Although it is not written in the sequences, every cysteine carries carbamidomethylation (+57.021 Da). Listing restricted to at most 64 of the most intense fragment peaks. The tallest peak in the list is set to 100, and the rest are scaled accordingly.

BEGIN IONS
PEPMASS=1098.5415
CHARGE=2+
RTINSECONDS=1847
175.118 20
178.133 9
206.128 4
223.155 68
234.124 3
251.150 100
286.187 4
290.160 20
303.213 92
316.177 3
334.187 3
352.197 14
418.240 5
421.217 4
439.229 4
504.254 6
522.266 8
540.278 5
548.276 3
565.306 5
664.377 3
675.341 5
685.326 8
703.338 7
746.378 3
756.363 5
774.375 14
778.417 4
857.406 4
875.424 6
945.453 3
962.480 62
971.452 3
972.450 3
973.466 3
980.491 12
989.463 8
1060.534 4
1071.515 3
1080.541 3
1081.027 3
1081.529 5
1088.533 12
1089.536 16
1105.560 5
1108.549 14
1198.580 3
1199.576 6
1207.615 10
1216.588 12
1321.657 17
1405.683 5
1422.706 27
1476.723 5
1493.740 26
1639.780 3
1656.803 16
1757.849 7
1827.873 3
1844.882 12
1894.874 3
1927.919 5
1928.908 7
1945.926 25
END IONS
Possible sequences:
- HLTSTYATNVQW(ox)NVFDKR [0.90]
Modifications: oxidation on W12; Precursor mass error: -3.4 ppm; Protein: SusC-like TonB-dependent receptor (Fjoh_0736, A5FLZ8); Measured neutral mass: 2195.068 Da
Identified fragments: y(1)+ (175.118) | a(2)+ (223.155) | b(2)+ (251.150) | y(2)-NH3+ (286.187) | y(2)+ (303.213) | b(3)-H2O+ (334.187) | b(3)+ (352.197) | y(3)+ (418.240) | b(4)-H2O+ (421.217) | b(4)+ (439.229) | b(5)-H2O+ (522.266) | b(5)+ (540.278) | y(4)-NH3+ (548.276) | y(4)+ (565.306) | y(5)+ (664.377) | a(6)+ (675.341) | b(6)-H2O+ (685.326) | b(6)+ (703.338) | a(7)+ (746.378) | b(7)-H2O+ (756.363) | b(7)+ (774.375) | y(6)+ (778.417) | b(8)-H2O+ (857.406) | b(8)+ (875.424) | y(7)-H2O+ (962.480) | b(9)-H2O+ (971.452) | b(9)-H2O+ M+1 (972.450) | y(16)++ (973.466) | y(7)+ (980.491) | b(9)+ (989.463) | a(10)+ (1060.534) | b(10)-NH3+ (1071.515) | b(10)+ (1088.533) | prec-H2O++ (1089.536) | y(8)+ (1108.549) | b(11)-H2O+ (1198.580) | y(9)+ (1207.615) | b(11)+ (1216.588) | y(10)+ (1321.657) | y(11)-NH3+ (1405.683) | y(11)+ (1422.706) | y(12)-NH3+ (1476.723) | y(12)+ (1493.740) | y(13)-NH3+ (1639.780) | y(13)+ (1656.803) | y(14)+ (1757.849) | y(15)-NH3+ (1827.873) | y(15)+ (1844.882) | y(16)-H2O+ (1927.919) | y(16)-NH3+ (1928.908) | y(16)+ (1945.926)

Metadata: The specimen is from Flavobacterium johnsoniae UW101. Experimental condition: strain: UW101; extract: SDS-PAGE gel bands, trypsin digest. Proteolysis was carried out with trypsin. Which instrument? Orbitrap Fusion Lumos.